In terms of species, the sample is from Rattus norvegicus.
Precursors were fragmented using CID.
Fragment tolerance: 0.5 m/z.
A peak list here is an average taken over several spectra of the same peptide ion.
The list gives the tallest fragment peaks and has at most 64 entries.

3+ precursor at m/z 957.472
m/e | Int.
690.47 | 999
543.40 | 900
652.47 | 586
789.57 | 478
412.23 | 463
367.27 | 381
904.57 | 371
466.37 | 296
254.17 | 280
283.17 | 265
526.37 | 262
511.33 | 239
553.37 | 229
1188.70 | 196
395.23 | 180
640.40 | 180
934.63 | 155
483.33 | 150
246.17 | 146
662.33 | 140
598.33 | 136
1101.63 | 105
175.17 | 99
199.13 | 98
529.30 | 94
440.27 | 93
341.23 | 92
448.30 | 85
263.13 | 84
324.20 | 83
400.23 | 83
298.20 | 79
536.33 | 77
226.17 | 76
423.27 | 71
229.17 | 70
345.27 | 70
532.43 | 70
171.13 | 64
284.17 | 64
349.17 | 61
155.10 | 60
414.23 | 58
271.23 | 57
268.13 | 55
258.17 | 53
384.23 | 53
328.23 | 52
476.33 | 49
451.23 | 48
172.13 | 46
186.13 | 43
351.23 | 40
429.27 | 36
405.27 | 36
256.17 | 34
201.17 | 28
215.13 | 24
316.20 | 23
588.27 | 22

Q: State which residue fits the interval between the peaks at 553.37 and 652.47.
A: The observed gap, 99.10, agrees with the residue mass of valine (V), 99.07.

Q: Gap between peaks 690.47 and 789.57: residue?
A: Gap 99.10: valine (V), residue mass 99.07.

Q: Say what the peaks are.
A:
ion	m/z
y(1) +R	175.17
y(2) +A	246.17
y(3) +V	345.27
y(5) +PT	543.40
y(6) +F	690.47
y(7) +V	789.57
y(7)^2	395.23
y(8) +D	904.57
b(3) +WPG	341.23
b(4) +V	440.27
b(5) +I	553.37
b(6) +V	652.47
b(9) +PGQ	934.63
y(2)-NH3	229.17
y(3)-NH3	328.23
y(4)-NH3	429.27
b(3)-NH3	324.20
a(2)	256.17
y(5)-NH3 or y(9)^2	526.37

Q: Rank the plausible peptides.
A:
1. WPGVIVPGQEVEEPTSNM(ox)DVFPTVAR (99%)

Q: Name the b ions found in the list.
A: b3, b4, b5, b6 and b9.

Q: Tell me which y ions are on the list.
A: y1, y2, y3, y5, y6, y7 and y8.